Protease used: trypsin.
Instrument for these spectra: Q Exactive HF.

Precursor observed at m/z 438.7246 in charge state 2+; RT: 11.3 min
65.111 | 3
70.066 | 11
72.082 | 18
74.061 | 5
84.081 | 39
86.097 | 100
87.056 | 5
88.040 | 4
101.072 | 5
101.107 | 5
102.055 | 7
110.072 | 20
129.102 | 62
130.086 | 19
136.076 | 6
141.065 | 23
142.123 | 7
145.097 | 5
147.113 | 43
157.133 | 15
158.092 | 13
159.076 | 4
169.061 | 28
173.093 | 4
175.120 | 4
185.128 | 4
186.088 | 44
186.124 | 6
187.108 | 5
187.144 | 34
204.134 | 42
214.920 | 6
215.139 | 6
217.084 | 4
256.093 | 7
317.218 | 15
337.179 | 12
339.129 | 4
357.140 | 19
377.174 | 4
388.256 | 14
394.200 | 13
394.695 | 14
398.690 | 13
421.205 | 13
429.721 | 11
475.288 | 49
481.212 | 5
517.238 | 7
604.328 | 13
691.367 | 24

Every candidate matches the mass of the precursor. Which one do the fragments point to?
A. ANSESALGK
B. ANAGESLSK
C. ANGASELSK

Candidate A. Counting the matched b and y ions gives 8 for A, 3 for B and 3 for C.

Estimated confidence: 0.99
Fragment assignments: 84.081 Imm-K-NH3 | 86.097 Imm-L/I | 87.056 Imm-N | 101.107 Imm-K | 102.055 Imm-E | 129.102 y1-H2O | 130.086 y1-NH3 | 141.065 internal SA-H2O | 147.113 y1 | 157.133 internal AL-CO | 158.092 a2 | 159.076 internal SA | 169.061 b2-NH3 | 185.128 internal AL | 186.088 b2 | 186.124 y2-H2O | 187.108 y2-NH3 | 204.134 y2 | 217.084 internal SE | 256.093 b3-NH3 | 317.218 y3 | 337.179 y7-H2O 2+ | 388.256 y4 | 394.200 y8-H2O 2+ | 394.695 y8-NH3 2+ | 429.721 precursor-H2O 2+ | 475.288 y5 | 604.328 y6 | 691.367 y7